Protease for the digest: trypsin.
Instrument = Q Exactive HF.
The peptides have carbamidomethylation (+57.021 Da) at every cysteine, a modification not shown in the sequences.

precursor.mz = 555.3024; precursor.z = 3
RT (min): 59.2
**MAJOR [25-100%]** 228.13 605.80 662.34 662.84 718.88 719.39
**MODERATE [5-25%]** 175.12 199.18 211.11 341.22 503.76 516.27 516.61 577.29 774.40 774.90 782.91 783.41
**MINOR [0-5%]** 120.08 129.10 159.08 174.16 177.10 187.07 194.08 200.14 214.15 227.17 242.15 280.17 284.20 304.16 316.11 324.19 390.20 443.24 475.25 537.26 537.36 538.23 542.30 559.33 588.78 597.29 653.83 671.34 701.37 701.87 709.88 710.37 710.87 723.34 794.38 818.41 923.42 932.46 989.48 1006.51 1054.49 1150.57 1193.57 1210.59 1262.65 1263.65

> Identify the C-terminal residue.
R = arginine.

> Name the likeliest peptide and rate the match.
VQLIGFGNFEVRER
Conf.: high, 99%

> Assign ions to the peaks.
{"imm. F": 120.08, "y1": 175.12, "int. LI-CO": 199.18, "a2": 200.14, "b2-NH3": 211.11, "int. QL-CO": 214.15, "int. LI": 227.17, "b2": 228.13, "int. QL": 242.15, "y4++": 280.17, "int. LIG": 284.20, "y2": 304.16, "b3-NH3": 324.19, "b3": 341.22, "y3-NH3": 443.24, "y7++": 475.25, "y8++": 503.76, "y4-NH3": 542.30, "y4": 559.33, "y9++": 577.29, "y10-NH3++": 597.29, "y10++": 605.80, "y11-NH3++": 653.83, "y11++": 662.34, "y11++ 13C": 662.84, "y5-NH3": 671.34, "y12-H2O++": 709.88, "y12-NH3++": 710.37, "y12-NH3++ 13C": 710.87, "y12++": 718.88, "y12++ 13C": 719.39, "y13-NH3++": 774.40, "y13-NH3++ 13C": 774.90, "y13++": 782.91, "y13++ 13C": 783.41, "y6-NH3": 818.41, "y7-NH3": 932.46, "y8-NH3": 989.48, "y8": 1006.51, "y10-NH3": 1193.57, "y10": 1210.59}

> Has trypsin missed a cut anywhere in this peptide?
1; cleavage was missed after R12.

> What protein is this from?
DNA-binding protein HU (C6Y08_17160, A0A241RTJ4, Lactiplantibacillus pentosus), residues 43 to 56; the same sequence is also encoded elsewhere (other genes: 1).

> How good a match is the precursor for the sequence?
The calculated m/z comes out at 555.3020, for an error of +0.7 ppm.

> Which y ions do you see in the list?
y1, y2, y4, y7, y8, y9, y10, y11, y12 and y13.